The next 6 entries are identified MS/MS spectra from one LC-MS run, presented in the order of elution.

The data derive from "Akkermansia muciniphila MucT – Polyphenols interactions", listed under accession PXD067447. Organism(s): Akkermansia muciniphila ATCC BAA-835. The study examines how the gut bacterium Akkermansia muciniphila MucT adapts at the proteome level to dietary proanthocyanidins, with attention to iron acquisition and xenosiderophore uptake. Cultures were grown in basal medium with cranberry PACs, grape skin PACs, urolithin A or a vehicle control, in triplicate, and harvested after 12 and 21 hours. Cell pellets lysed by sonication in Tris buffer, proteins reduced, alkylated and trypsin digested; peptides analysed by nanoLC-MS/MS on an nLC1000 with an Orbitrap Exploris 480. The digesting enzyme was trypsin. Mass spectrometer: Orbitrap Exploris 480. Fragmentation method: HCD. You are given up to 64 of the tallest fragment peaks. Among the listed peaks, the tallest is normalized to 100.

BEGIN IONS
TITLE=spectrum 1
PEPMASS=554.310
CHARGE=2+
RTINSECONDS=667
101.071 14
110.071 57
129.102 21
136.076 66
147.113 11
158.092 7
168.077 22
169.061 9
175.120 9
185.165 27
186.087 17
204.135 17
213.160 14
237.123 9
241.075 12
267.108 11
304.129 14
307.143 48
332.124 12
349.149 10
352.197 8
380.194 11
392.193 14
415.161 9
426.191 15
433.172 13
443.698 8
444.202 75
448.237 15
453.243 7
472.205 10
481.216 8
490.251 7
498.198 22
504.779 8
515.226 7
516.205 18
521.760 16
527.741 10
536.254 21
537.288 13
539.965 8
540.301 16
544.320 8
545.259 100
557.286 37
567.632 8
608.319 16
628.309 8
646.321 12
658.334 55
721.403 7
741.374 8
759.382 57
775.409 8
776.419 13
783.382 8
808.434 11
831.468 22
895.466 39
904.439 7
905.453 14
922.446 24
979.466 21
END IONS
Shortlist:
  VLSSLASM[Oxidation]KR, high, 90%
PTMs: oxidation on M8; From protein: Large ribosomal subunit protein bL36 (rpmJ, B2ULH4); Protein positions: 93-102
Annotated peaks: {"895.466": "y8", "185.165": "a2", "831.468": "y8-CH4SO", "608.319": "y5", "448.237": "y8 2+", "213.160": "b2", "808.434": "y7", "175.120": "y1", "352.197": "y6-H2O 2+", "504.779": "y9 2+", "544.320": "y5-CH4SO", "721.403": "y6", "158.092": "y1-NH3"}
Probably co-isolated: QGYTTIHCGK (2+, m/z 554.27): y1 147.113, b2 186.087, y2 204.135, y3 307.143, b3 349.149, y4 444.202, y5 557.286, y6 658.334, y7 759.382, y8 922.446, y9 979.466

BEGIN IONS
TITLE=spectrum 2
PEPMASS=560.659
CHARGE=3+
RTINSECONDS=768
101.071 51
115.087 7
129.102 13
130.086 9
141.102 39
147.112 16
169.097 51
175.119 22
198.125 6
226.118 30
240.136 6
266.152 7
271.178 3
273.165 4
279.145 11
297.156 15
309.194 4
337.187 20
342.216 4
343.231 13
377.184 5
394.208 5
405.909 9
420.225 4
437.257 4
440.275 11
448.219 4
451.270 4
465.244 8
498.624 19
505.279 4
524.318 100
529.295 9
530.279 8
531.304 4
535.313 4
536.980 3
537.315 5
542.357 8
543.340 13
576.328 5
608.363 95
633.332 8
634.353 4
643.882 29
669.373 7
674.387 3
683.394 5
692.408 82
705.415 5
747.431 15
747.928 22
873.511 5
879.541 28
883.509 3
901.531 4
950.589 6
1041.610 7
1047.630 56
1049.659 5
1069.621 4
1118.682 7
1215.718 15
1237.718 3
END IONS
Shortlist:
  APQPAPAPAPSRPVPVK, very high, 99%
PTMs: none; From protein: Translation initiation factor IF-2 (infB, B2UQQ3); Protein positions: 27-43
Annotated peaks: {"524.318": "y10 2+", "608.363": "y12 2+", "692.408": "y14 2+", "1047.630": "y10", "101.071": "imm. Q", "169.097": "b2", "141.102": "a2", "226.118": "internal PQ", "643.882": "y13 2+", "879.541": "y8", "747.928": "y15-NH3 2+", "337.187": "internal PAPA", "147.112": "y1", "297.156": "b3", "1215.718": "y12", "747.431": "y15-H2O 2+", "343.231": "y3", "129.102": "y1-H2O", "440.275": "y8 2+", "279.145": "b3-H2O", "130.086": "y1-NH3", "465.244": "b5", "633.332": "b7", "266.152": "internal PAP", "669.373": "b14 2+", "198.125": "internal PQ-CO", "240.136": "internal APA", "537.315": "internal PSRPV", "394.208": "b4", "377.184": "b4-NH3", "448.219": "b5-NH3", "505.279": "internal PAPAPA", "536.980": "y16 3+"}

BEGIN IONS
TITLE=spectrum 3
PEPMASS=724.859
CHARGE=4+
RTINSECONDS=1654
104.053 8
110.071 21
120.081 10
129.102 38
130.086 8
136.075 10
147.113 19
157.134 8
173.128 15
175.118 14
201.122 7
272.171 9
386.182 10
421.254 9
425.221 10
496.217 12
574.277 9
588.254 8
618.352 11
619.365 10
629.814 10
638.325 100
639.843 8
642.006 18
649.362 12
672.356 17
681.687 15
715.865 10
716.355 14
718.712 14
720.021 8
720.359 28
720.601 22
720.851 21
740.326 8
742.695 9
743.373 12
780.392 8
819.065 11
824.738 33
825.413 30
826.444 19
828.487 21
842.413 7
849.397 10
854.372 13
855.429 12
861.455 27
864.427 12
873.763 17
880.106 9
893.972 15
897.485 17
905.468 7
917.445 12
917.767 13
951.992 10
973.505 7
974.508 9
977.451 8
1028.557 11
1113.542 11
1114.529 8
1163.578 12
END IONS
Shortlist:
  IRLDGLTYGGFRKEDSPHNAEDFMK, high, 90%
PTMs: none; From protein: Uncharacterized protein (Amuc_1786, B2UMP8); Protein positions: 221-245
Annotated peaks: {"129.102": "y1-H2O", "824.738": "b22 3+", "720.359": "prec-H2O 4+", "861.455": "b15 2+", "720.601": "prec-NH3 4+", "110.071": "imm. H", "720.851": "prec-NH3 4+ iso1", "147.113": "y1", "873.763": "b23 3+", "681.687": "b18 3+", "854.372": "y7", "917.445": "b24 3+", "496.217": "y8 2+", "743.373": "b20 3+", "1028.557": "b10-H2O", "136.075": "imm. Y", "425.221": "y3", "120.081": "imm. F", "130.086": "y1-NH3", "740.326": "y6", "588.254": "y10 2+", "104.053": "imm. M"}

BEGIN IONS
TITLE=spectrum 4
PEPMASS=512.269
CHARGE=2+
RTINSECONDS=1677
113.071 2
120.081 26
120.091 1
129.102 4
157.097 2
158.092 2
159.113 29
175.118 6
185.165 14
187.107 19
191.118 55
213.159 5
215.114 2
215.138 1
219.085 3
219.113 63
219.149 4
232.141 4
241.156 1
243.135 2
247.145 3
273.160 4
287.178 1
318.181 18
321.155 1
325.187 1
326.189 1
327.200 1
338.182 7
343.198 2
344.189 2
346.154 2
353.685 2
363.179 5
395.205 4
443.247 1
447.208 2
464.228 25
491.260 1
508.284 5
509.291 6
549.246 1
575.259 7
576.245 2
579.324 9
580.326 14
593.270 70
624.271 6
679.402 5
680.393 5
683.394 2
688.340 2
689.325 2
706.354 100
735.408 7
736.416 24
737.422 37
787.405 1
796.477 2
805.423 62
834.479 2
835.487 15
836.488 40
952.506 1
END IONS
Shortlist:
  AFVIETMGR, very high, 99%
PTMs: none; From protein: 6-phosphofructokinase (Amuc_0210, B2UMA5); Protein positions: 164-172
Annotated peaks: {"706.354": "y6", "593.270": "y5", "219.113": "b2", "805.423": "y7", "191.118": "a2", "120.081": "imm. F", "464.228": "y4", "318.181": "b3", "185.165": "internal VI-CO", "575.259": "y5-H2O", "175.118": "y1", "363.179": "y3", "213.159": "internal VI", "232.141": "y2", "219.149": "internal FV-CO", "247.145": "internal FV", "688.340": "y6-H2O", "243.135": "internal IE", "576.245": "y5-NH3", "215.114": "y2-NH3", "346.154": "y3-NH3", "689.325": "y6-NH3", "158.092": "y1-NH3", "353.685": "y6 2+", "787.405": "y7-H2O", "215.138": "internal IE-CO", "443.247": "internal VIET"}
Probably co-isolated: SVVGVALGYR (2+, m/z 510.80): b2 187.107, y2 338.182, b4 343.198, y3 395.205, y4 508.284, y5 579.324, y8 834.479

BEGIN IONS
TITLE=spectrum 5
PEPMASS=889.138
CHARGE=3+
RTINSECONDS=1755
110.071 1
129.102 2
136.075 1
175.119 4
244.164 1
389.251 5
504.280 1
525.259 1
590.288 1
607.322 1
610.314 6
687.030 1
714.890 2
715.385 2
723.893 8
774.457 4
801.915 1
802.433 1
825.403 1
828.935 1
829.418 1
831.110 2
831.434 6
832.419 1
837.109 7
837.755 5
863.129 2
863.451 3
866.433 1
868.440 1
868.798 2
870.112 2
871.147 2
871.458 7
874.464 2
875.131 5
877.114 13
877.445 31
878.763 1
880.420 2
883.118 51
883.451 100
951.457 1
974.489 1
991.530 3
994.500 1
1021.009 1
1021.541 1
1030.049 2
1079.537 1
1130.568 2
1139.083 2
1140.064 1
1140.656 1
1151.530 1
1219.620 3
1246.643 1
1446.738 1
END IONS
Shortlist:
  QHLLDLRDRALDNMSGVARDTLR, high, 90%
PTMs: none; From protein: Transcriptional regulator, TraR/DksA family (Amuc_0096, B2ULP7); Protein positions: 64-86
Annotated peaks: {"723.893": "b12 2+", "610.314": "y11 2+", "389.251": "y3", "175.119": "y1", "1219.620": "y11", "991.530": "b8", "1139.083": "b20 2+", "1130.568": "b20-NH3 2+", "715.385": "b12-NH3 2+", "714.890": "b12-H2O 2+", "1030.049": "y18 2+", "607.322": "b5", "110.071": "imm. H", "828.935": "y15-H2O 2+", "504.280": "y4", "590.288": "b5-NH3", "829.418": "y15-NH3 2+", "994.500": "b18-H2O 2+"}

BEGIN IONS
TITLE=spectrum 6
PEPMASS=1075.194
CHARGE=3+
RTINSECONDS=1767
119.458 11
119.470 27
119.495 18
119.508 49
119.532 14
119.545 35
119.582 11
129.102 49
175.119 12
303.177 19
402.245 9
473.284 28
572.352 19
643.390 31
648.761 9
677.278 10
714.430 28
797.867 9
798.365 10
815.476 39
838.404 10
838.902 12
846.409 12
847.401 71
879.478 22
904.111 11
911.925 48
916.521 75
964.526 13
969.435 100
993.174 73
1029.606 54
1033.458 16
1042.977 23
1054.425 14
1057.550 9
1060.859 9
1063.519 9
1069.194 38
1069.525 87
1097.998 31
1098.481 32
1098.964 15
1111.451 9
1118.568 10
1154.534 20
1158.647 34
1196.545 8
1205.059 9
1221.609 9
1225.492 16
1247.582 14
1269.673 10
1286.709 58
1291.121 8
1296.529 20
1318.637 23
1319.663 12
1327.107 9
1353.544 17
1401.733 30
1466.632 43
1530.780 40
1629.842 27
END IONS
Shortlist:
  MDGYRESGSAGNAGLKVEDQELTTAAVAVGAR, very high, 99%
PTMs: none; From protein: Outer membrane autotransporter barrel domain protein (Amuc_1537, B2ULH1); Protein positions: 3023-3054
Annotated peaks: {"969.435": "b19 2+", "1069.525": "prec-NH3 3+", "916.521": "y10", "993.174": "y30 3+", "847.401": "b17 2+", "1286.709": "y13", "1029.606": "y11", "911.925": "b18 2+", "1466.632": "b15", "1530.780": "y15", "815.476": "y9", "1069.194": "prec-H2O 3+", "1158.647": "y12", "643.390": "y7", "1097.998": "b21 2+", "1401.733": "y14", "714.430": "y8", "473.284": "y5", "1629.842": "y16", "879.478": "y17 2+", "1296.529": "b13", "1154.534": "b22 2+", "303.177": "y3", "572.352": "y6", "1353.544": "b14", "1033.458": "b20 2+", "1225.492": "b12", "1054.425": "b10", "964.526": "y19 2+", "175.119": "y1", "838.902": "b17-H2O 2+ iso1", "838.404": "b17-H2O 2+", "798.365": "b16 2+ iso1", "677.278": "b14 2+", "1269.673": "y13-NH3", "1205.059": "b23 2+", "402.245": "y4", "1111.451": "b11", "797.867": "b16 2+", "648.761": "b13 2+", "1196.545": "b23-NH3 2+"}